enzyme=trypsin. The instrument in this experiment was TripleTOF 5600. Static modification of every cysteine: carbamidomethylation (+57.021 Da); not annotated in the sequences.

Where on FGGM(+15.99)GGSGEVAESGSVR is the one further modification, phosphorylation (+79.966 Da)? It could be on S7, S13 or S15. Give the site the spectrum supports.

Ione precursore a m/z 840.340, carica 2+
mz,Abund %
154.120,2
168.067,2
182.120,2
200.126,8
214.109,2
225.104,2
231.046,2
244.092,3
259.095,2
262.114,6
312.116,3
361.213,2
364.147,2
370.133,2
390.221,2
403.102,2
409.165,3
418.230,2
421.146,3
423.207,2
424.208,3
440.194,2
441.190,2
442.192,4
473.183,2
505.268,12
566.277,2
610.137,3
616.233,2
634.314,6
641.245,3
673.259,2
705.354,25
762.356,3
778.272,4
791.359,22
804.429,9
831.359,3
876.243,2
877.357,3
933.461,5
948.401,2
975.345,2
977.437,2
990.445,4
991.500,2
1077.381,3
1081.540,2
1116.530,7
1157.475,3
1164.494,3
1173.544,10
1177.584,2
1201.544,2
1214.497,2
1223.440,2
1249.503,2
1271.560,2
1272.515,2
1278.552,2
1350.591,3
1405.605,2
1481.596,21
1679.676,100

The modification resides on S7; written in full, FGGM(+15.99)GGS(+79.97)GEVAESGSVR. The modification must be on S7, not on S13, to fit y5 at 505.268, y7 at 705.354 and y8 at 804.429. Putting the modification on S7 matches y5 at 505.268, y7 at 705.354 and y8 at 804.429; putting it on S15 does not.

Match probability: 0.99
Matched peaks: y3 361.21, y4 418.23, y5 505.27, y6 634.31, y7 705.35, y8 804.43, y9 933.46, y11 1157.48, y12 1214.50, b3 262.11, b9 876.24, b10 975.35, y12-H3PO4 1116.53, y13-H3PO4 1173.54, b9-H3PO4 778.27, b10-H3PO4 877.36, b11-H3PO4 948.40, prec-H3PO4++ 791.36